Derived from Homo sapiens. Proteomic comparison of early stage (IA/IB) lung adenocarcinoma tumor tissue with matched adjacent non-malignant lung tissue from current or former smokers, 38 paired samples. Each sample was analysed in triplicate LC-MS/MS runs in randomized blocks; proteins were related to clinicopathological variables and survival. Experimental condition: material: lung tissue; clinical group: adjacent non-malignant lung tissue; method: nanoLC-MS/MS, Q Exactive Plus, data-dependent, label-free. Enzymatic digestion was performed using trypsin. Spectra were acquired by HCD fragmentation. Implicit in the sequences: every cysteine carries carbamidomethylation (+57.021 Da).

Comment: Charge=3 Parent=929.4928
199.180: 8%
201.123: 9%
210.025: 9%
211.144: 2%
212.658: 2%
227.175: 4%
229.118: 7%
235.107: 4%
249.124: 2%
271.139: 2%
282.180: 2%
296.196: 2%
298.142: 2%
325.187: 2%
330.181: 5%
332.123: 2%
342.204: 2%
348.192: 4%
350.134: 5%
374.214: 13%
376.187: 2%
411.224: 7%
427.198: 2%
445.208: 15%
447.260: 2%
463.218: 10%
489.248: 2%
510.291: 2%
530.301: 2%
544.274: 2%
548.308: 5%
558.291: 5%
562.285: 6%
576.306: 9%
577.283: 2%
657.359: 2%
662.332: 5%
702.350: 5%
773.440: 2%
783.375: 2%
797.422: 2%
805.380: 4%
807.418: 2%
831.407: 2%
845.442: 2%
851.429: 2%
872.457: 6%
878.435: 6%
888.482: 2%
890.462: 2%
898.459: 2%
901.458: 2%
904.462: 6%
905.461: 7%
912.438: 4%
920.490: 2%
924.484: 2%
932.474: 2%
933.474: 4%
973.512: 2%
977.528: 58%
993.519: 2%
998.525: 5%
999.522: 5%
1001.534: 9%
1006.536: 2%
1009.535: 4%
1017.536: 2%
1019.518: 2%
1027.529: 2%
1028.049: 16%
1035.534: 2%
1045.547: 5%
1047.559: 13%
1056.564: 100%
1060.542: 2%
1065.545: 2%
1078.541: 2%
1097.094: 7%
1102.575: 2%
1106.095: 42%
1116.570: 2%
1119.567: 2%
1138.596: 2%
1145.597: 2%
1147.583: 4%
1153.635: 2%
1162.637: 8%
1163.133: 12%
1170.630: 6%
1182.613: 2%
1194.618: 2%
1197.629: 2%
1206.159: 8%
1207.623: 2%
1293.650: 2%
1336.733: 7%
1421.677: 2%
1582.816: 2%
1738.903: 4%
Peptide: LN(+0.98)FSLVGTPLSAFGNLRPVLAEDAQR
Confidence: strong
Calculated monoisotopic mass: 2785.4763 Da
Precursor mass error: -7.1 ppm
Bond coverage: 11 of 25
Protein match: Integrin alpha-M (ITGAM, P11215)
Organism: Homo sapiens
Order not fixed by the main ion series: L1-N2, P9-L10, S11-R17, P18-E22, A24-R26
Annotated peaks:
- 374.21: y3+ +AQR
- 489.25: y4+ +D
- 998.53: y9+
- 872.46: y16++
- 977.53: y18++ +PL
- 1028.05: y19++ +T
- 1056.56: y20++ +G
- 1106.10: y21++ +V
- 1162.64: y22++ +L
- 1206.16: y23++ +S
- 229.12: b2+ +LN(+0.98)
- 376.19: b3+ +F
- 463.22: b4+ +S
- 576.31: b5+ +L
- 920.49: y17-NH3++
- 1047.56: y20-H2O++
- 1097.09: y21-H2O++
- 1153.64: y22-H2O++
- 1197.63: y23-NH3++
- 445.21: b4-H2O+
- 558.29: b5-H2O+
- 657.36: b6-H2O+
- 201.12: a2+
- 348.19: a3+
- 548.31: a5+
- 211.14: internal PL
- 235.11: internal FS
- 332.12: internal N(+0.98)FS-H2O
- 350.13: internal N(+0.98)FS
- 447.26: internal FSLV
- 510.29: internal PVLAE
- 999.52: y9+ M+1
- 1163.13: y22++ M+1